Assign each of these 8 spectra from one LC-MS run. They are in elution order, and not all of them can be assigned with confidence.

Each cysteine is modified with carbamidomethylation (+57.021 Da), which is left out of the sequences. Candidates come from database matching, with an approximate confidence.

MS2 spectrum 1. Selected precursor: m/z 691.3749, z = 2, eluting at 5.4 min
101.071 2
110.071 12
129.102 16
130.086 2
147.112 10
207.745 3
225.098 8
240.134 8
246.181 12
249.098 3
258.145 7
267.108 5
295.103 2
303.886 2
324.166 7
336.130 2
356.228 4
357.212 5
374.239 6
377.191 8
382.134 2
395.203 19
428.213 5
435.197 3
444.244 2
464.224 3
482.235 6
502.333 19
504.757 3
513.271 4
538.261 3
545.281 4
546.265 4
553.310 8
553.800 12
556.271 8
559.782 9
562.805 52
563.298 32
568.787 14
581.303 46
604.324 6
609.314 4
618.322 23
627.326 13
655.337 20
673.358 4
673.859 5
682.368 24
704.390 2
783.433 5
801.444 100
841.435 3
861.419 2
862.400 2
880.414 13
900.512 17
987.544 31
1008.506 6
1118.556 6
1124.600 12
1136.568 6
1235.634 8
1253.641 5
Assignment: KEHSVPSDKQVK (99%)
Modified residues: none
Molecular formula: C59H100N18O20
Calculated mass: 1380.7361 Da
Bonds covered: 10 of 11
Explained peaks: 101.071 immonium Q | 110.071 immonium H | 129.102 y1-H2O | 130.086 y1-NH3 | 147.112 y1 | 225.098 internal HS | 240.134 b2-H2O | 246.181 y2 | 249.098 internal EH-H2O | 258.145 b2 | 267.108 internal EH | 324.166 internal HSV | 356.228 y3-H2O | 357.212 y3-NH3 | 374.239 y3 | 377.191 b3-H2O | 395.203 b3 | 428.213 internal PSDK | 464.224 b4-H2O | 482.235 b4 | 502.333 y4 | 504.757 b9(2+) | 553.310 a5 | 553.800 y10-H2O(2+) | 556.271 internal PSDKQ | 559.782 b10-H2O(2+) | 562.805 y10(2+) | 568.787 b10(2+) | 581.303 b5 | 609.314 b11-H2O(2+) | 618.322 b11(2+) | 627.326 y11(2+) | 655.337 internal PSDKQV | 682.368 precursor-H2O(2+) | 704.390 y6 | 783.433 y7-H2O | 801.444 y7 | 862.400 b8-H2O | 880.414 b8 | 900.512 y8 | 987.544 y9 | 1008.506 b9 | 1118.556 b10-H2O | 1124.600 y10 | 1136.568 b10 | 1235.634 b11 | 1253.641 y11

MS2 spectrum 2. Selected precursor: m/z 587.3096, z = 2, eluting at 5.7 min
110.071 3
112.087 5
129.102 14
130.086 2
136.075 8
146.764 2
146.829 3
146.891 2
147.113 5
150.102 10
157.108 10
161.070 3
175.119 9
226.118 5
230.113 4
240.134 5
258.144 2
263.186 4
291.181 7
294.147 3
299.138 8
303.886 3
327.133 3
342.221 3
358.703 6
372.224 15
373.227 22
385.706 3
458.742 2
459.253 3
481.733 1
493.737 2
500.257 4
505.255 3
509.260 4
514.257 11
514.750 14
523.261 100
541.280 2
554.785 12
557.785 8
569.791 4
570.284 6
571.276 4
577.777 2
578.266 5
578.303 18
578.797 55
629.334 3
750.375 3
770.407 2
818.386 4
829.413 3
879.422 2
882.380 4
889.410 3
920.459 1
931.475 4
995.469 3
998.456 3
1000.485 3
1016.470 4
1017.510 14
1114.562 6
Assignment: RPSSWRQEK (95%)
Modified residues: none
Molecular formula: C50H80N18O15
Calculated mass: 1172.6051 Da
Bonds covered: 4 of 8
Explained peaks: 112.087 immonium R-NH3 | 129.102 y1-H2O | 130.086 y1-NH3 | 147.113 y1 | 258.144 y2-H2O | 299.138 b5-NH3(2+) | 385.706 b6(2+) | 500.257 y8-H2O(2+) | 505.255 b8-H2O(2+) | 509.260 y8(2+) | 514.257 b8(2+) | 578.303 precursor-H2O(2+) | 578.797 precursor-NH3(2+) | 770.407 b6 | 920.459 y7 | 1000.485 y8-NH3 | 1017.510 y8

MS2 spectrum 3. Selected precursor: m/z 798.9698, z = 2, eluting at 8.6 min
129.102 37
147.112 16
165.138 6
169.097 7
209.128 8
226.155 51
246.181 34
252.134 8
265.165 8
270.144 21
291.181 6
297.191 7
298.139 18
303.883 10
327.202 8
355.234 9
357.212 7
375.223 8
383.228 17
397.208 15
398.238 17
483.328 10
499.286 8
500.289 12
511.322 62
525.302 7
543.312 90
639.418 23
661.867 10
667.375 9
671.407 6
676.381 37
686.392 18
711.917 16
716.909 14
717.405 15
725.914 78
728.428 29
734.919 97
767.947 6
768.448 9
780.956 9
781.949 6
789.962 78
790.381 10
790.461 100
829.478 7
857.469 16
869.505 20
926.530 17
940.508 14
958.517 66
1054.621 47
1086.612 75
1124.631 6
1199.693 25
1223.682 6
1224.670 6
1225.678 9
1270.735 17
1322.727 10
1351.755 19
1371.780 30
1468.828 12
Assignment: KPTAIKTEGKPAEVK (99%)
Modified residues: none
Molecular formula: C71H125N19O22
Calculated mass: 1595.9247 Da
Bonds covered: 13 of 14
Explained peaks: 129.102 y1-H2O | 147.112 y1 | 169.097 internal PA | 209.128 b2-NH3 | 226.155 b2 | 246.181 y2 | 252.134 internal PTA-H2O | 270.144 internal PTA | 297.191 internal KPA | 298.139 internal PAE | 327.202 b3 | 357.212 y3-H2O | 375.223 y3 | 383.228 internal PTAI | 397.208 internal PAEV | 398.238 b4 | 483.328 a5 | 511.322 b5 | 525.302 y5-H2O | 543.312 y5 | 639.418 b6 | 667.375 b13-H2O(2+) | 671.407 y6 | 676.381 b13(2+) | 686.392 y13(2+) | 716.909 b14-H2O(2+) | 717.405 b14-NH3(2+) | 725.914 b14(2+) | 728.428 y7 | 734.919 y14(2+) | 789.962 precursor-H2O(2+) | 790.461 precursor-NH3(2+) | 857.469 y8 | 869.505 b8 | 926.530 b9 | 940.508 y9-H2O | 958.517 y9 | 1054.621 b10 | 1086.612 y10 | 1199.693 y11 | 1270.735 y12 | 1351.755 b13 | 1371.780 y13 | 1468.828 y14

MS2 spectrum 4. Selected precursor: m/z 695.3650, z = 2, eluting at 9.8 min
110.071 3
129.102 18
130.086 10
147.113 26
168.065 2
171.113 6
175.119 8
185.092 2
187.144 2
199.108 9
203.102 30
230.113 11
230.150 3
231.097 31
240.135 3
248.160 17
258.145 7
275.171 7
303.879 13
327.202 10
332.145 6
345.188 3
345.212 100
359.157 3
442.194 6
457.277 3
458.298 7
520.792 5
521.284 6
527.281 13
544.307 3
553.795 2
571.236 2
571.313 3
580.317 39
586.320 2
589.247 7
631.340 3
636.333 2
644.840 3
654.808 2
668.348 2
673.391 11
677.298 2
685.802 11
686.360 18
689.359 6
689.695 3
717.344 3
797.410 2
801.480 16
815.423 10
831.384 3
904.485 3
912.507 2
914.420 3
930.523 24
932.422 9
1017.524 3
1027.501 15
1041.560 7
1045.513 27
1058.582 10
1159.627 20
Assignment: TETQEKNTLPTK (99%)
Modified residues: none
Molecular formula: C58H100N16O23
Calculated mass: 1388.7147 Da
Bonds covered: 11 of 11
Explained peaks: 129.102 y1-H2O | 130.086 y1-NH3 | 147.113 y1 | 171.113 internal PT-CO | 199.108 internal PT | 203.102 a2 | 230.113 internal TQ | 230.150 y2-H2O | 231.097 b2 | 240.135 internal EK-H2O | 248.160 y2 | 258.145 internal EK | 327.202 y3-H2O | 332.145 b3 | 345.212 y3 | 359.157 internal ETQ | 442.194 b4-H2O | 457.277 internal KNTL | 458.298 y4 | 520.792 y9-H2O(2+) | 521.284 y9-NH3(2+) | 571.236 b5-H2O | 571.313 y10-H2O(2+) | 580.317 y10(2+) | 589.247 b5 | 644.840 y11(2+) | 673.391 y6 | 686.360 precursor-H2O(2+) | 717.344 b6 | 801.480 y7 | 831.384 b7 | 912.507 y8-H2O | 914.420 b8-H2O | 930.523 y8 | 932.422 b8 | 1017.524 a9 | 1027.501 b9-H2O | 1041.560 y9-NH3 | 1045.513 b9 | 1058.582 y9 | 1159.627 y10

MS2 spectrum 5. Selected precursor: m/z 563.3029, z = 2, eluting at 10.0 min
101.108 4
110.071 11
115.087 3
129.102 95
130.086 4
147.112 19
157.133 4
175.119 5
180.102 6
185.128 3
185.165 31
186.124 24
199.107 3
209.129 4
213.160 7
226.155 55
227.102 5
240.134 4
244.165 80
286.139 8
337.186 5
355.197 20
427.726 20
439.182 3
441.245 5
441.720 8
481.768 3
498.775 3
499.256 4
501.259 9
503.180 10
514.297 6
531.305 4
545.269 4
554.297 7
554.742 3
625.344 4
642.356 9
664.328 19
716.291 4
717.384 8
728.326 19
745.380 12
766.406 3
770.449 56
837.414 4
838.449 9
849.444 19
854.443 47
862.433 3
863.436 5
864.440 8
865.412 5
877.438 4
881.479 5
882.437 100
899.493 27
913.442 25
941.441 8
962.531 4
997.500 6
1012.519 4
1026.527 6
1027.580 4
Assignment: LACRPFHPK (99%)
Modified residues: only the fixed ones
Molecular formula: C51H80N16O11S
Calculated mass: 1124.5913 Da
Bonds covered: 6 of 8
Explained peaks: 101.108 immonium K | 110.071 immonium H | 129.102 y1-H2O | 130.086 y1-NH3 | 147.112 y1 | 157.133 a2 | 185.128 b2 | 226.155 y2-H2O | 244.165 y2 | 441.720 b7(2+) | 501.259 b4 | 554.297 precursor-H2O(2+) | 625.344 y5 | 717.384 a6 | 745.380 b6 | 854.443 a7 | 865.412 b7-NH3 | 882.437 b7 | 1012.519 y8

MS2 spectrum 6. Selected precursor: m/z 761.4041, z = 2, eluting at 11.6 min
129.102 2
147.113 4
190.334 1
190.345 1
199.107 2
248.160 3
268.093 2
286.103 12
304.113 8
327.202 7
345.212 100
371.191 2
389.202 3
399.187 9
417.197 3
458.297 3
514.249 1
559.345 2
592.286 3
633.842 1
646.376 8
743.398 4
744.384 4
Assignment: SPAPGAPTRSPSTPAK (60%); none of these (40%)
Explained peaks: 129.102 y1-H2O | 147.113 y1 | 633.842 y13(2+)

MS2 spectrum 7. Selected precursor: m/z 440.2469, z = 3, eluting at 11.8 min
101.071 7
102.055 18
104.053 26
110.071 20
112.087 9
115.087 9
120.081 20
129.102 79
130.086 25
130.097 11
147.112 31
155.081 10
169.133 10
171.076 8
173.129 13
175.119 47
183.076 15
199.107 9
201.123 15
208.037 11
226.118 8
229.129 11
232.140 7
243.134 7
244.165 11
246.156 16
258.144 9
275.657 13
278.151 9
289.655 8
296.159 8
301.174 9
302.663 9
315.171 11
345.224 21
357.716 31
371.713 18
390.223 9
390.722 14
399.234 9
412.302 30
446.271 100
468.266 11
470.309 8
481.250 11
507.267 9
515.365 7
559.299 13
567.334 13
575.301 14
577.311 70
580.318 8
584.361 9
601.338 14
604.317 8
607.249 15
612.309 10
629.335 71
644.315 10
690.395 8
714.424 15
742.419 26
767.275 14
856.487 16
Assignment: KRASGELMTVAR (99%)
Modified residues: none
Molecular formula: C54H99N19O17S
Calculated mass: 1317.7187 Da
Bonds covered: 6 of 11
Explained peaks: 102.055 immonium E | 104.053 immonium M | 112.087 immonium R-NH3 | 175.119 y1 | 229.129 y2-NH3 | 246.156 y2 | 315.171 b6(2+) | 345.224 y3 | 371.713 b7(2+) | 446.271 y4 | 559.299 y5-H2O | 577.311 y5 | 601.338 a6 | 612.309 b6-NH3 | 629.335 b6 | 690.395 y6 | 714.424 a7 | 742.419 b7

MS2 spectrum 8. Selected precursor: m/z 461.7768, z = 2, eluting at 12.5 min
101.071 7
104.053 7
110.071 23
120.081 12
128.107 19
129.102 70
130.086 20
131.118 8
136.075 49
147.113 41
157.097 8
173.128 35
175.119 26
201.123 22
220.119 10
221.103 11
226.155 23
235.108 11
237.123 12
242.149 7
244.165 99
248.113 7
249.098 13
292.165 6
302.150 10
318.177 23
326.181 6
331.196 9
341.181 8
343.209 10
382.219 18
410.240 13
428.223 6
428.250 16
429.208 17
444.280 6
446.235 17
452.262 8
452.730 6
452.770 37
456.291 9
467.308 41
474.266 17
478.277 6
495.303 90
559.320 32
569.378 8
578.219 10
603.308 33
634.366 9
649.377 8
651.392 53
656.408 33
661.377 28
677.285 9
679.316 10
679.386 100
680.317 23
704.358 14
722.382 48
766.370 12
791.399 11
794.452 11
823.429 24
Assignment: RGPAIPSPK (99%)
Modified residues: none
Molecular formula: C41H71N13O11
Calculated mass: 921.5396 Da
Bonds covered: 5 of 8
Explained peaks: 129.102 y1-H2O | 130.086 y1-NH3 | 147.113 y1 | 226.155 y2-H2O | 244.165 y2 | 331.196 y3 | 382.219 b4 | 410.240 y4-H2O | 428.250 y4 | 452.770 precursor-H2O(2+) | 467.308 a5 | 478.277 b5-NH3 | 495.303 b5 | 651.392 a7 | 661.377 b7-H2O | 679.386 b7

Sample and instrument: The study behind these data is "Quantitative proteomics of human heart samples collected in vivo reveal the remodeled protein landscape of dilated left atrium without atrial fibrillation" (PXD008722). Source species: Homo sapiens. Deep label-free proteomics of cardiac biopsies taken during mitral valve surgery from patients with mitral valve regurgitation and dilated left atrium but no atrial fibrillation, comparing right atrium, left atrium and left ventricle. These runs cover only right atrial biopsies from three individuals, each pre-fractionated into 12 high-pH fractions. Conditions of this sample: material: right atrium biopsy; clinical group: mitral valve regurgitation; fraction: 8. The protease here was trypsin. Measured on Q Exactive (HCD).